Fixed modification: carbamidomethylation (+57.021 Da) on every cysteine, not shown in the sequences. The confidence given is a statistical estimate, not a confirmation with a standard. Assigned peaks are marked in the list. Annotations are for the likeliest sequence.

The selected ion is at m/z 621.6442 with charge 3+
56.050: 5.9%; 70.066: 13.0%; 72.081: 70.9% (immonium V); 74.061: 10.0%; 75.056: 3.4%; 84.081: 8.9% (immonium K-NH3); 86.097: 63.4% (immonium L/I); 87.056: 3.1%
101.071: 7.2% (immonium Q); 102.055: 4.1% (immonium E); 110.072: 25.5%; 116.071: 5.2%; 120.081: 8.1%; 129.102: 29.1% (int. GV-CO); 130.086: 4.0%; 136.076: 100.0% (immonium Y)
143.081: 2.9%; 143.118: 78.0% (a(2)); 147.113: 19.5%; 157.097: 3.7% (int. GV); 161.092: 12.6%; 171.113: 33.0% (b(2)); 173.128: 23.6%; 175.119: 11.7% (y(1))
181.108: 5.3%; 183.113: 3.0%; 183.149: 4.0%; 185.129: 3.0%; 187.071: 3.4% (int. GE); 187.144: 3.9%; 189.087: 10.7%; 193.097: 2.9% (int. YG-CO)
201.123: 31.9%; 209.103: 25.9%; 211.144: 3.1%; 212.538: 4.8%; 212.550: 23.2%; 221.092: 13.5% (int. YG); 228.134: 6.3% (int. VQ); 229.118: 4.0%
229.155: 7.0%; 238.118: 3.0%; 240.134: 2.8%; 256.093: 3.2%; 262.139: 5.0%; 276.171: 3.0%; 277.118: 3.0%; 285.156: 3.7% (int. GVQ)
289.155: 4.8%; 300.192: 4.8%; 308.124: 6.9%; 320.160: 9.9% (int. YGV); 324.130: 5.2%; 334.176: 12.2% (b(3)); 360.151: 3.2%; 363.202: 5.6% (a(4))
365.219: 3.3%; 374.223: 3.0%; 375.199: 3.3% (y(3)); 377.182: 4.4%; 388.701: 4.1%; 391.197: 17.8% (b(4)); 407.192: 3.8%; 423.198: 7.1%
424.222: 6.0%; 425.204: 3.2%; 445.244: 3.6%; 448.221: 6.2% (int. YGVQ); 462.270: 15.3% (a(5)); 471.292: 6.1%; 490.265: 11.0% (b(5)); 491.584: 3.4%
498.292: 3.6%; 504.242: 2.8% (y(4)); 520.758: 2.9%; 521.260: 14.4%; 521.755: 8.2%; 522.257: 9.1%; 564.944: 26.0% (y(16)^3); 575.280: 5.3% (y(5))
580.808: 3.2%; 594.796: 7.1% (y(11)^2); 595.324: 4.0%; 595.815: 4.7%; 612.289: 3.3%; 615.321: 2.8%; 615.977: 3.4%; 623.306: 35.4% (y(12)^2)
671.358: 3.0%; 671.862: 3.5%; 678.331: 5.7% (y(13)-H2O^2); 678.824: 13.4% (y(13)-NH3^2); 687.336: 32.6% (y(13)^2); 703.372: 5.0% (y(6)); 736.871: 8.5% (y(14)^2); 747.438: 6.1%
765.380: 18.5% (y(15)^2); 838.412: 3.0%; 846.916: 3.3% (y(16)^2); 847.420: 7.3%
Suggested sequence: GIYGVQGGEEAVKAEAER [near certain, 99%]
Elemental formula: C79H127N23O29 | Bonds covered: 11 of 17 | Source protein: Orotidine 5'-phosphate decarboxylase (CNAG_04961, J9VIF2) | Position in protein: 237-254 | Organism: Cryptococcus neoformans | Neutral mass: 1861.911 Da | Stretches of unproven order: G1-I2, G8-V12, A16-E17

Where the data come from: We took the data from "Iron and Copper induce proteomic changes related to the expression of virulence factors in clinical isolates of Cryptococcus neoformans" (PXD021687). The biological source of the sample is Cryptococcus neoformans VNI. Cells were broken by bead beating in lysis buffer and the cytoplasmic extract was cleaned on a concentrator gel. Proteins were reduced, alkylated and digested in-gel with trypsin. Label-free nanoLC-MS/MS was run on an EASY-nLC1000 with a Q Exactive HF. Experimental condition: strain: clinical isolate 2807 (VNI); material: cytoplasmic protein extract of yeast cells; medium: minimal medium. For digestion, trypsin was used. Acquisition instrument: Q Exactive HF.